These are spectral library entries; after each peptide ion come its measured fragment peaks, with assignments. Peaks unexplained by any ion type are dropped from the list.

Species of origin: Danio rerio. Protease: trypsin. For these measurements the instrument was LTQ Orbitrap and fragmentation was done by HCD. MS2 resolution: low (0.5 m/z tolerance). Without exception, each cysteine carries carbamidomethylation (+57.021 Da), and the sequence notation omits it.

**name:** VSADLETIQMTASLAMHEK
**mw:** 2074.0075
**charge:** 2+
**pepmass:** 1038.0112
187.11 = 21.1 = b2
258.12 = 10.2 = b3
276.20 = 10.6 = y2
373.21 = 39.7 = b4
413.25 = 48.6 = y3
458.25 = 27.9 = a5
468.21 = 13.5 = b5-H2O
486.29 = 24.6 = b5
544.24 = 31.8 = y4
545.21 = 10.1 = y4 M+1
597.25 = 13.9 = b6-H2O or y5-H2O
615.28 = 55.0 = y5 or b6
680.42 = 14.1 = y12++
698.35 = 40.6 = b7-H2O
699.32 = 15.9 = b7-H2O M+1
716.32 = 21.5 = b7
728.36 = 14.1 = y6
811.39 = 21.4 = b8-H2O
815.35 = 40.7 = y7
816.43 = 21.2 = y7 M+1
829.41 = 17.0 = b8
886.46 = 33.4 = y8
887.45 = 23.9 = y8 M+1
957.50 = 11.5 = b9
987.46 = 65.7 = y9
1118.53 = 77.2 = y10
1119.49 = 49.5 = y10 M+1
1246.56 = 100.0 = y11
1359.68 = 43.8 = y12
1443.67 = 12.4 = b14-NH3 or y13-NH3
1460.72 = 61.5 = y13
1461.70 = 66.1 = y13 M+1
1589.74 = 22.6 = y14
P(correct): 0.99

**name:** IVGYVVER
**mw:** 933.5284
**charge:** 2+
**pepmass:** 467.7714
136.09 = 5.0 = immonium Y
175.19 = 8.8 = y1
185.12 = 56.0 = a2
213.19 = 15.3 = b2
270.17 = 4.7 = b3
287.12 = 2.8 = y2-NH3
386.15 = 6.9 = y3-NH3
403.21 = 6.1 = y3
411.38 = 68.9 = y7++
502.37 = 11.2 = y4
503.28 = 3.6 = y4 M+1
665.36 = 8.7 = y5
666.32 = 2.1 = y5 M+1
722.36 = 100.0 = y6
723.32 = 42.9 = y6 M+1
804.45 = 1.4 = y7-NH3
821.40 = 34.1 = y7
822.39 = 16.0 = y7 M+1
P(correct): 0.99

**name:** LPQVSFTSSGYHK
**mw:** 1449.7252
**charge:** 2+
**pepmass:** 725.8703
147.15 = 5.9 = y1
183.15 = 7.3 = a2
339.28 = 9.1 = b3
591.30 = 11.3 = y5
669.41 = 100.0 = y12++
779.26 = 16.3 = y7
926.38 = 16.3 = y8
927.44 = 5.3 = y8 M+1
947.30 = 7.5 = b9
995.47 = 5.9 = y9-H2O
1013.33 = 48.3 = y9
1014.43 = 30.1 = y9 M+1
1112.51 = 24.3 = y10
1223.60 = 7.6 = y11-NH3
1224.47 = 6.2 = y11-NH3 M+1
1240.59 = 11.2 = y11
1241.67 = 9.8 = y11 M+1
P(correct): 0.99